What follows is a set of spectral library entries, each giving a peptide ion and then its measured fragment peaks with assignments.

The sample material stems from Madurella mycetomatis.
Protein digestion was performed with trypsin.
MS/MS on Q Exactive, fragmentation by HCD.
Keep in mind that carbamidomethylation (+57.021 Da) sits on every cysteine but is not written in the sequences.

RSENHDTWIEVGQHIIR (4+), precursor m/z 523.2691
143.118[37]; 145.097[47]; 158.093[25] <y1-NH3>; 159.092[82] <W immonium>; 175.119[100] <y1>; 183.113[37]; 199.181[50]; 201.123[34];
215.139[44]; 243.133[32]; 251.149[28]; 255.145[30]; 263.104[30]; 272.174[45]; 288.205[37] <y2>; 298.649[30];
370.161[56] <b6++>; 373.183[32] <b3>; 401.288[35] <y3>; 410.204[24]; 460.291[28]; 487.224[73] <b4>; 513.721[29] <b8++>; 516.295[35];
531.322[54]; 538.347[37] <y4>; 571.333[45]; 643.374[31]; 644.407[42]; 653.305[25]; 723.424[49] <y6>; 757.414[24];
804.438[95]; 816.367[27]; 822.497[31] <y7>; 871.430[35]; 872.441[81]; 931.402[33]; 933.490[41]; 951.542[44] <y8>
Estimated probability: 0.99